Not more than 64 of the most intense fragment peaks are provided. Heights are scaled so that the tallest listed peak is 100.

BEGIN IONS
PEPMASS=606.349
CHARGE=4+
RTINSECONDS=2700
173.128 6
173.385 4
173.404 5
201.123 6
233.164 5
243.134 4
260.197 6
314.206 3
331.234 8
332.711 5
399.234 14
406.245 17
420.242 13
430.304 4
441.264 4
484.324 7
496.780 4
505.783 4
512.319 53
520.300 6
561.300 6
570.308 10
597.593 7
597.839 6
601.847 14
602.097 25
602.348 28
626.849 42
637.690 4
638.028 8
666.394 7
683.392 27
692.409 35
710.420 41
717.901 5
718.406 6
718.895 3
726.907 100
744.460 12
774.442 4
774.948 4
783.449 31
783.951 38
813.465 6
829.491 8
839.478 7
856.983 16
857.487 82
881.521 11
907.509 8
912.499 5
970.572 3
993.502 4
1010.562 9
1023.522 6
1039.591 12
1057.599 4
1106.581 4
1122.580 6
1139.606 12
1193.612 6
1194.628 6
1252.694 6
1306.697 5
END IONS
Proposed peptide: RIEIPTFLSLLEEHSNIVAIK
P(correct): 0.99
PTMs: none
Formula: C111H184N28O32
Calculated monoisotopic mass: 2421.3631 Da
Explained intensity: 88%
Protein match: 4-hydroxy-tetrahydrodipicolinate synthase (dapA1, A0A0D8FWS0)
Species: Ferrimicrobium acidiphilum
Neutral mass: 2421.367 Da
Residues whose order the peaks leave open: R1-I2, S15-I17, I20-K21
Peak assignments:
y13^2: 726.907
b7: 857.487
b4: 512.319
y11^2: 626.849
b6: 710.420
y14^2 13C: 783.951
b6-H2O: 692.409
y14^2: 783.449
p-NH3^4 13C: 602.348
y12^2: 683.392
p-NH3^4: 602.097
y15^2: 856.983
p-H2O^4: 601.847
b3: 399.234
b7-H2O^2: 420.242
y7: 744.460
y10: 1139.606
b9-H2O: 1039.591
y8: 881.521
y10^2: 570.308
y9: 1010.562
a7: 829.491
y3: 331.234
y16^2: 907.509
y17^3 13C: 638.028
b7-H2O: 839.478
a4: 484.324
y10-H2O^2: 561.300
y19^3: 718.406
y11: 1252.694
int LS-CO: 173.128
y10-NH3: 1122.580
b9-H2O^2: 520.300
int LS: 201.123
y2: 260.197
y13-H2O^2: 717.901
y14-H2O^2 13C: 774.948
y9^2: 505.783
y4: 430.304
y17^3: 637.690
y14-H2O^2: 774.442
b9: 1057.599
int IE: 243.134
y9-H2O^2: 496.780
y8^2: 441.264
y3-NH3: 314.206
b8: 970.572

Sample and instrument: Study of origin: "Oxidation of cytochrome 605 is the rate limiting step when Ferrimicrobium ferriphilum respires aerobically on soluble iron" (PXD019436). Sampled organism(s): Ferrimicrobium acidiphilum DSM 19497. Recorded for this sample: run type: fraction series; strain: DSM 19497; material: cells; fraction: basic reverse phase fraction 06. Proteolysis: trypsin. MS/MS on Orbitrap Fusion, fragmentation by HCD.